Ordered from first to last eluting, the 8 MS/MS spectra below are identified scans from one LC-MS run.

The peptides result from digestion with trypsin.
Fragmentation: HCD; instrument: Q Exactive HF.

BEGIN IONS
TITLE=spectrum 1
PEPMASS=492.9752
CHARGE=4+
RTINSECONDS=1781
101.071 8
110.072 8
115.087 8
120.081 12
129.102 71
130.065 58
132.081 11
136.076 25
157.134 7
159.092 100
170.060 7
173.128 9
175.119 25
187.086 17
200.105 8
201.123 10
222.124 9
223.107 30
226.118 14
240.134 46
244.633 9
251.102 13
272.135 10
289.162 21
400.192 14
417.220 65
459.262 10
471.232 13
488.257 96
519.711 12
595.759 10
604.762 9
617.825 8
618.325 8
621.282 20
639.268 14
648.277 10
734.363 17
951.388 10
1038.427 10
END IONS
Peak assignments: [(175.119, "y1 +R"), (289.162, "y2 +N"), (417.220, "y3 +Q"), (488.257, "y4 +A"), (244.633, "y4++"), (604.762, "b11++"), (648.277, "b12++ +S"), (272.135, "y2-NH3"), (400.192, "y3-NH3"), (471.232, "y4-NH3"), (240.134, "b2-H2O"), (595.759, "b11-H2O++"), (639.268, "b12-H2O++"), (200.105, "internal QA"), (226.118, "internal PQ"), (101.071, "imm Q"), (110.072, "imm H"), (159.092, "imm W")]
Hits:
* EKPQASGHDEESWAQNR (strong)
Modifications: none
Intensity explained: 56%
Order taken from the database: E1-E11

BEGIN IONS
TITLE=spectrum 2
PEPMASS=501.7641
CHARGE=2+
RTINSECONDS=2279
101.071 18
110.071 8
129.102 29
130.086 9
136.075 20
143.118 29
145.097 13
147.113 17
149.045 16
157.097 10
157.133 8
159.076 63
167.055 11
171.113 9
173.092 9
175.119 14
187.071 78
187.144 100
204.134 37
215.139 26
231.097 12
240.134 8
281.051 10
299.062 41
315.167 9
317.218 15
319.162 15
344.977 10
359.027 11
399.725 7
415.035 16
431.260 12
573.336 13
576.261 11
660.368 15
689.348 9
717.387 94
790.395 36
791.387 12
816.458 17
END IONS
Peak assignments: [(147.113, "y1 +K"), (204.134, "y2 +G"), (317.218, "y3 +L"), (431.260, "y4 +N"), (573.336, "y6 +AA"), (660.368, "y7 +S"), (717.387, "y8 +G"), (816.458, "y9 +V"), (187.071, "b2 +DA"), (129.102, "y1-H2O"), (130.086, "y1-NH3"), (399.725, "y9-H2O++"), (159.076, "a2"), (143.118, "internal AV-CO"), (157.097, "internal VG"), (171.113, "internal AV"), (315.167, "internal AVGS")]
Hits:
* DAVGSAANLGK (very strong)
Modifications: none
Intensity explained: 52%
Order taken from the database: D1-A2

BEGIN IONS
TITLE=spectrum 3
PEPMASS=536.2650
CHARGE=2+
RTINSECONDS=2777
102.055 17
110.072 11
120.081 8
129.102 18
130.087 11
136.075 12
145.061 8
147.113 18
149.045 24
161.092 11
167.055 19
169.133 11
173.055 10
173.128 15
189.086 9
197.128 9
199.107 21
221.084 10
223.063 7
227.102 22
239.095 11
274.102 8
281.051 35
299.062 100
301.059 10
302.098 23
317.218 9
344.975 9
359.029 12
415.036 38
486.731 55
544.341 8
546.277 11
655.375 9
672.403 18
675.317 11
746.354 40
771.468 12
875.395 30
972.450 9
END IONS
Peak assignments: [(546.277, "y4"), (675.317, "y5 +E"), (746.354, "y6 +A"), (875.395, "y7 +E"), (972.450, "y8 +P"), (486.731, "y8++"), (197.128, "b2 +VP"), (169.133, "a2"), (102.055, "imm E")]
Hits:
* VPEAEWNAR (very strong)
Modifications: none
Intensity explained: 26%
Order taken from the database: W6-R9

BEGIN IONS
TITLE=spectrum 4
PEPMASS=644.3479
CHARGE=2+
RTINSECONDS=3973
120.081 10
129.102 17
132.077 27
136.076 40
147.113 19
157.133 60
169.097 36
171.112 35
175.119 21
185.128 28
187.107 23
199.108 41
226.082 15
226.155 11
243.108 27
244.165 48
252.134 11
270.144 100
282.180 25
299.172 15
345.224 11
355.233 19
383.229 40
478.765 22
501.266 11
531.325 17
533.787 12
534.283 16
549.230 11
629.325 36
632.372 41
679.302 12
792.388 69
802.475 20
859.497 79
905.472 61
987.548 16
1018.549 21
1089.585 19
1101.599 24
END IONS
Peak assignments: [(147.113, "y1 +K"), (244.165, "y2 +P"), (501.266, "y5 +GAE"), (629.325, "y7 +GA"), (792.388, "y8 +Y"), (905.472, "y9 +I"), (1018.549, "y10 +I"), (1089.585, "y11 +A"), (199.108, "b2 +TP"), (270.144, "b3 +A"), (383.229, "b4 +I"), (129.102, "y1-H2O"), (226.155, "y2-H2O"), (252.134, "b3-H2O"), (171.112, "a2"), (355.233, "a4"), (157.133, "internal AI-CO"), (169.097, "internal PA"), (185.128, "internal AI"), (282.180, "internal PAI"), (136.076, "imm Y")]
Hits:
* TPAIIYGAGAEPK (very strong)
Modifications: none
Intensity explained: 64%
Order taken from the database: T1-P2, G7-A8, G9-E11

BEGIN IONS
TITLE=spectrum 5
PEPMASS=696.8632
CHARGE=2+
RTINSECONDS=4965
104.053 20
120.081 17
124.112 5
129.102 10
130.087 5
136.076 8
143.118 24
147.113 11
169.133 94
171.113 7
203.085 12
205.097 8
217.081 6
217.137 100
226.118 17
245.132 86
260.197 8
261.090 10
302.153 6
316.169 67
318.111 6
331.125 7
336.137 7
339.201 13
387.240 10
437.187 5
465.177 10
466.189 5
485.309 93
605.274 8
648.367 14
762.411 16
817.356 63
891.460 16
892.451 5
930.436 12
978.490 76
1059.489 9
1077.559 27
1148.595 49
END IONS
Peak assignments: [(147.113, "y1 +K"), (260.197, "y2 +L"), (485.309, "y4 +PQ"), (648.367, "y5 +Y"), (762.411, "y6 +N"), (891.460, "y7 +E"), (978.490, "y8 +S"), (1077.559, "y9 +V"), (1148.595, "y10 +A"), (245.132, "b2 +LM"), (316.169, "b3 +A"), (129.102, "y1-H2O"), (130.087, "y1-NH3"), (217.137, "a2"), (143.118, "internal AV-CO"), (171.113, "internal AV"), (203.085, "internal MA"), (217.081, "internal SE"), (226.118, "internal PQ"), (302.153, "internal MAV"), (331.125, "internal SEN"), (339.201, "internal PQL"), (104.053, "imm M"), (136.076, "imm Y")]
Hits:
* LMAVSENYPQLK (very strong)
Modifications: none
Intensity explained: 72%
Order taken from the database: L1-M2, P9-Q10

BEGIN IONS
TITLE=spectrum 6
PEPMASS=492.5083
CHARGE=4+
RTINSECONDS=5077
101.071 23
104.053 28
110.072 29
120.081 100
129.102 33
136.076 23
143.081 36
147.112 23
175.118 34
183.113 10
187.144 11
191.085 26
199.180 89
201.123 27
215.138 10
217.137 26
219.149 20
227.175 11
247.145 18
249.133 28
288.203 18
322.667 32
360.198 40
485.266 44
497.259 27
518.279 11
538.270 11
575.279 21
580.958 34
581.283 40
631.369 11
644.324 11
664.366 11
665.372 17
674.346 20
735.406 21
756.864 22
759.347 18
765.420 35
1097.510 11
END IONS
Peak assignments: [(175.118, "y1 +R"), (360.198, "y3 +GQ"), (497.259, "y4 +H"), (249.133, "y4++"), (644.324, "y5 +F"), (322.667, "y5++"), (759.347, "y6 +D"), (756.864, "y13++"), (580.958, "y15+++ +EV"), (227.175, "b2 +II"), (199.180, "a2"), (101.071, "imm Q"), (110.072, "imm H"), (120.081, "imm F")]
Hits:
* IIEVSRPDLNADFHGQR (strong)
Modifications: none
Intensity explained: 47%
Order taken from the database: E3-V4, S5-A11, G15-Q16

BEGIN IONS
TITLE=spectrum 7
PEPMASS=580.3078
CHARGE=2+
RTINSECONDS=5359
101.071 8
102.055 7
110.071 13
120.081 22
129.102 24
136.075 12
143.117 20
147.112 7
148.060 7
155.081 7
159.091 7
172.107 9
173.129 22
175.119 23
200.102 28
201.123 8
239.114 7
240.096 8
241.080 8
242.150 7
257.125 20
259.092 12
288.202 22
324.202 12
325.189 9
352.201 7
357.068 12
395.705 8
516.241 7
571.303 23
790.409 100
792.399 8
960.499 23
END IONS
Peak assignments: [(175.119, "y1 +R"), (288.202, "y2 +I"), (790.409, "y6"), (395.705, "y6++"), (960.499, "y8 +GI"), (200.102, "b2 +QA"), (257.125, "b3 +G"), (239.114, "b3-H2O"), (240.096, "b3-NH3"), (352.201, "b4-H2O"), (101.071, "a1"), (172.107, "a2"), (571.303, "prec-H2O++"), (241.080, "internal EE-H2O"), (242.150, "internal AGI"), (259.092, "internal EE"), (102.055, "imm E"), (120.081, "imm F")]
Hits:
* QAGIPFEEIR (very strong)
Modifications: none
Intensity explained: 66%
Order taken from the database: Q1-A2, P5-E8

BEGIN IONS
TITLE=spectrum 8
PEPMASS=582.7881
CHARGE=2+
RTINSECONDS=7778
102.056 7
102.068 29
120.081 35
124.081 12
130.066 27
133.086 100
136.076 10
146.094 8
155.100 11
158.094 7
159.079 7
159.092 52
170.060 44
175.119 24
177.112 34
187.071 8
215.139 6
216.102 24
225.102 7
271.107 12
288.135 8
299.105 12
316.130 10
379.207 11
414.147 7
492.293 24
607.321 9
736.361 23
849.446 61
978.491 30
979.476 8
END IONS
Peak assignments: [(175.119, "y1 +R"), (379.207, "y3 +GF"), (492.293, "y4 +L"), (607.321, "y5 +D"), (736.361, "y6 +E"), (849.446, "y7 +L"), (978.491, "y8 +E"), (316.130, "b2 +WE"), (158.094, "y1-NH3"), (288.135, "a2"), (102.056, "imm E"), (120.081, "imm F"), (159.092, "imm W")]
Hits:
* WELEDLGFR (very strong)
Modifications: none
Intensity explained: 45%
Order taken from the database: G7-F8